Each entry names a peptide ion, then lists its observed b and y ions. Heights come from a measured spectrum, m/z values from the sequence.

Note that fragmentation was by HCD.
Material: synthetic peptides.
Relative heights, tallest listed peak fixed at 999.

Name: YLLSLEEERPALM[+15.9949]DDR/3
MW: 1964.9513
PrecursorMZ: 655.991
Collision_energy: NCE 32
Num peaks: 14
175.119 270 y(1)
277.155 589 b(2)
290.146 420 y(2)
390.239 30 b(3)
405.173 20 y(3)
495.245 60 y(8) 2+
559.767 110 y(9) 2+
624.288 120 y(10) 2+
688.809 260 y(11) 2+
745.351 190 y(12) 2+
788.867 739 y(13) 2+
833.382 80 y(7)
845.409 999 y(14) 2+
901.951 110 y(15) 2+

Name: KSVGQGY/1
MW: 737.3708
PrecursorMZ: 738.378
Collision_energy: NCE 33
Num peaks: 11
182.081 330 y(1)
216.134 270 b(2)
239.103 210 y(2)
315.203 949 b(3)
367.161 440 y(3)
372.224 350 b(4)
424.183 410 y(4)
500.283 999 b(5)
523.251 719 y(5)
557.304 430 b(6)
610.283 490 y(6)

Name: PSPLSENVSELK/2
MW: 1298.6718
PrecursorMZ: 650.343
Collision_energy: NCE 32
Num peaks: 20
147.113 130 y(1)
185.092 370 b(2)
260.197 160 y(2)
282.145 20 b(3)
389.239 30 y(3)
395.229 40 b(4)
476.271 130 y(4)
509.774 10 y(9) 2+
558.301 999 y(10) 2+
575.340 50 y(5)
601.817 120 y(11) 2+
689.383 110 y(6)
725.346 20 b(7)
818.425 110 y(7)
824.415 20 b(8)
905.457 689 y(8)
1018.542 230 y(9)
1040.490 40 b(10)
1115.594 390 y(10)
1202.626 100 y(11)

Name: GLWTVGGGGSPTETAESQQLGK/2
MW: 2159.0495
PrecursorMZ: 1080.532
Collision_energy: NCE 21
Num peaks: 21
204.134 342 y(2)
317.218 86 y(3)
445.277 228 y(4)
458.240 86 b(4)
557.308 257 b(5)
614.330 86 b(6)
660.367 285 y(6)
789.410 128 y(7)
851.916 114 y(18) 2+
860.447 71 y(8)
872.426 328 b(10)
902.440 414 y(19) 2+
961.495 114 y(9)
995.479 357 y(20) 2+
1288.638 828 y(12)
1375.670 185 y(13)
1432.691 128 y(14)
1489.713 114 y(15)
1500.697 86 b(16)
1546.734 285 y(16)
1603.756 999 y(17)

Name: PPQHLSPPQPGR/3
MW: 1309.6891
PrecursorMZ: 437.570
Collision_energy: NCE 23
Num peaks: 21
165.100 20 y(3) 2+
175.119 10 y(1)
230.619 10 b(4) 2+
277.656 60 y(5) 2+
287.161 60 b(5) 2+
323.171 50 b(3)
326.182 999 y(6) 2+
329.193 260 y(3)
330.677 290 b(6) 2+
369.698 40 y(7) 2+
379.203 190 b(7) 2+
427.730 30 b(8) 2+
457.252 50 y(4)
460.230 110 b(4)
491.759 60 b(9) 2+
554.305 320 y(5)
573.314 60 b(5)
607.325 60 y(11) 2+
651.357 230 y(6)
660.346 390 b(6)
738.389 50 y(7)

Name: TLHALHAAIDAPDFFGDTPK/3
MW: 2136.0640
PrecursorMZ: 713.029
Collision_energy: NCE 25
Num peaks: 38
147.113 20 y(1)
215.139 90 b(2)
244.166 80 y(2)
337.193 100 b(6) 2+
345.213 50 y(3)
352.198 60 b(3)
372.711 230 b(7) 2+
406.203 10 y(7) 2+
408.230 709 b(8) 2+
460.240 10 y(4)
464.772 230 b(9) 2+
512.243 819 y(9) 2+
517.262 100 y(5)
522.285 979 b(10) 2+
536.319 40 b(5)
547.761 140 y(10) 2+
557.804 719 b(11) 2+
606.330 50 b(12) 2+
663.844 90 b(13) 2+
664.330 170 y(6)
673.378 70 b(6)
737.378 40 b(14) 2+
744.415 70 b(7)
810.912 40 b(15) 2+
811.398 160 y(7)
815.452 200 b(8)
893.444 70 y(17) 2+
926.425 180 y(8)
928.536 80 b(9)
961.973 230 y(18) 2+
1023.478 999 y(9)
1043.563 170 b(10)
1094.515 190 y(10)
1114.600 320 b(11)
1209.542 360 y(11)
1322.626 90 y(12)
1326.680 10 b(13)
1393.663 60 y(13)

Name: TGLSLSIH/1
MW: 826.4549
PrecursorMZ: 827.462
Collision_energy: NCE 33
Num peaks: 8
156.077 999 y(1)
269.161 300 y(2)
272.160 140 b(3)
356.193 490 y(3)
359.193 180 b(4)
469.277 120 y(4)
556.309 140 y(5)
559.309 100 b(6)

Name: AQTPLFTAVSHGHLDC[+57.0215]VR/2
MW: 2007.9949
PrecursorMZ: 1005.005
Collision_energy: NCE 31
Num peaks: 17
200.103 240 b(2)
301.151 180 b(3)
434.218 290 y(3)
662.329 120 y(5)
749.865 260 y(13) 2+
799.388 100 y(6)
854.933 999 y(15) 2+
856.409 270 y(7)
905.457 250 y(16) 2+
993.468 190 y(8)
1080.500 639 y(9)
1179.569 220 y(10)
1250.606 190 y(11)
1351.654 370 y(12)
1498.722 250 y(13)
1611.806 110 y(14)
1708.859 320 y(15)

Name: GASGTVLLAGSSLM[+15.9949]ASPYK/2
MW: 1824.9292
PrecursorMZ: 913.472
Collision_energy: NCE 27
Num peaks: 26
129.066 10 b(2)
147.113 20 y(1)
216.098 10 b(3)
273.119 20 b(4)
374.167 70 b(5)
407.229 310 y(3)
473.235 140 b(6)
494.261 150 y(4)
565.298 80 y(5)
586.320 210 b(7)
699.404 200 b(8)
712.333 80 y(6)
770.441 160 b(9)
825.417 60 y(7)
827.462 50 b(10)
912.450 150 y(8)
914.494 30 b(11)
999.482 210 y(9)
1056.503 999 y(10)
1127.540 939 y(11)
1240.624 599 y(12)
1261.646 10 b(14)
1332.683 20 b(15)
1353.708 500 y(13)
1419.715 40 b(16)
1452.777 100 y(14)

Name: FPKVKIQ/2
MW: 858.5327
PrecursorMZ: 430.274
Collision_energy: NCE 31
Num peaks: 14
147.076 220 y(1)
245.128 60 b(2)
260.160 100 y(2)
308.213 90 y(5) 2+
356.739 999 y(6) 2+
357.239 350 b(6) 2+
373.223 30 b(3)
388.255 120 y(3)
472.292 50 b(4)
487.324 300 y(4)
600.387 20 b(5)
615.419 410 y(5)
712.472 160 y(6)
713.471 100 b(6)

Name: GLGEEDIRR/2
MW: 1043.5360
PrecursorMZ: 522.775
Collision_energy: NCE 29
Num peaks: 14
171.113 410 b(2)
175.119 999 y(1)
228.134 150 b(3)
280.169 280 y(4) 2+
344.690 629 y(5) 2+
357.177 120 b(4)
409.212 100 y(6) 2+
437.723 859 y(7) 2+
444.304 649 y(3)
494.265 290 y(8) 2+
559.331 140 y(4)
601.246 160 b(6)
870.432 639 b(8)
874.438 120 y(7)